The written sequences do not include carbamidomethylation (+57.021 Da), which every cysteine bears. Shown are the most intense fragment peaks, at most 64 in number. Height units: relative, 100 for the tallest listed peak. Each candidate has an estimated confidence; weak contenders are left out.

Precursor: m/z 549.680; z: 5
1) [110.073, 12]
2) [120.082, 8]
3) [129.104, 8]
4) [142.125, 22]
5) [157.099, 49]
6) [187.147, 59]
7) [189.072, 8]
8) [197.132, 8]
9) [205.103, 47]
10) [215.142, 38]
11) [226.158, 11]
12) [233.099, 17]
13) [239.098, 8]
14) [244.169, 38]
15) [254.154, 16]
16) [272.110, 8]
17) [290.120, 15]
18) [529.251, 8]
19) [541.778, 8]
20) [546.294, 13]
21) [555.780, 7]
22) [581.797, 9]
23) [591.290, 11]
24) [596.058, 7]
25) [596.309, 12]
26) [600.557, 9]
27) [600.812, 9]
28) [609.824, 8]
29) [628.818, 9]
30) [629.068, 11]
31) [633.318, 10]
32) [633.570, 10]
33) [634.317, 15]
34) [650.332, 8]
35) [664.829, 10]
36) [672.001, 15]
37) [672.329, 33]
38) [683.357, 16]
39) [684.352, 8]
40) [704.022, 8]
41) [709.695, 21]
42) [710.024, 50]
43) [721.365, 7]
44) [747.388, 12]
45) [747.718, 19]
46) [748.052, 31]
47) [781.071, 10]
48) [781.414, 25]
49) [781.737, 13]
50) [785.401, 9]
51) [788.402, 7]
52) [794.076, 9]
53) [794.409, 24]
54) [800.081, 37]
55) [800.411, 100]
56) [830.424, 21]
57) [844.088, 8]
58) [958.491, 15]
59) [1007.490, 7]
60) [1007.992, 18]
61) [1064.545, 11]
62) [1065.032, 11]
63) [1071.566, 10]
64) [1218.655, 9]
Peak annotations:
* 110.073 = immonium H
* 120.082 = immonium F
* 129.104 = y1-H2O
* 187.147 = a2
* 189.072 = internal-MG
* 197.132 = b2-H2O
* 205.103 = internal-TM-CO
* 215.142 = b2
* 226.158 = y2-H2O
* 233.099 = internal-TM
* 244.169 = y2
* 272.110 = internal-TMG-H2O
* 290.120 = internal-TMG
* 546.294 = y5
* 596.309 = b16+++
* 600.812 = y10-H2O++
* 609.824 = y10++
* 672.329 = y17+++
* 683.357 = y6
* 710.024 = y18+++
* 747.718 = y19+++
* 748.052 = y19+++ iso1
* 781.414 = y20+++
* 800.411 = y21+++
* 830.424 = y7
* 844.088 = y22+++
* 958.491 = y8
* 1007.992 = y17++
* 1064.545 = y18++
* 1071.566 = y9
* 1218.655 = y10
Interpretation: ITMGTLLN(+0.98)SDRDHAFLQFHNSTPK, likely; alternatively ITMGTLLNSDRDHAFLQFHNSTPK selected as M+1, long shot
The extra dalton could be deamidation or an isotope peak.
Protein match: Voltage-dependent calcium channel gamma-3 subunit (CACNG3, O60359)
Position in protein: 274-297
Protein's organism: Homo sapiens

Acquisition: The sample was sourced from Homo sapiens. Peptides were generated by digestion with trypsin. Precursor fragmentation: HCD.